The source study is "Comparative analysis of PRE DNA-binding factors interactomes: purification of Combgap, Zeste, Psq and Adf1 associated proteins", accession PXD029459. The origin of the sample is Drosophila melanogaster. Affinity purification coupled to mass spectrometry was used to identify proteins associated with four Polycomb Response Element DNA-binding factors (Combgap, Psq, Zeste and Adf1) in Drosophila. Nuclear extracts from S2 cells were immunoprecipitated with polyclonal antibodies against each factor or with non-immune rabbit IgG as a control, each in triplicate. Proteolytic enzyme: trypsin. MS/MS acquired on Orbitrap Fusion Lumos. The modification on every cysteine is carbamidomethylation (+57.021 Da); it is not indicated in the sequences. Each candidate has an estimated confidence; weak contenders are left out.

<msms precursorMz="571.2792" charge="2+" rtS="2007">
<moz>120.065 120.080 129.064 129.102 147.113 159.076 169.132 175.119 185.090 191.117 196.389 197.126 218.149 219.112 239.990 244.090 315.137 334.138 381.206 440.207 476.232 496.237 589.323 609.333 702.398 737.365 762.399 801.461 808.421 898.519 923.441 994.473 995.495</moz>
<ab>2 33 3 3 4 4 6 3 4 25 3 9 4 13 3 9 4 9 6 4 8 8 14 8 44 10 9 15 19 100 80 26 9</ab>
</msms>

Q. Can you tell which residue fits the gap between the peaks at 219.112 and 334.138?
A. The match is asparagine (N) with deamidation: gap 115.026, residue mass 115.027.

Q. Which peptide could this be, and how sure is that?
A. FAN[+0.9840]AQLDAYK, 99%

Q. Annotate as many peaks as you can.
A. Imm-F 120.080, y1-H2O 129.102, y1 147.113, a2 191.117, b2 219.112, b3 334.138, y3 381.206, y4 496.237, y7 808.421, y8 923.441, y9 994.473

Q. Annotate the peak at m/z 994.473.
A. Peak m/z 994.473 -> y9: the last 9 residues (ANAQLDAYK), charge 1+.

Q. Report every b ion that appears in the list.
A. b2 and b3.

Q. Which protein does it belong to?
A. Protein phosphatase 1 regulatory subunit 12B (Mbs, M9NDS8), residues 1214 to 1223.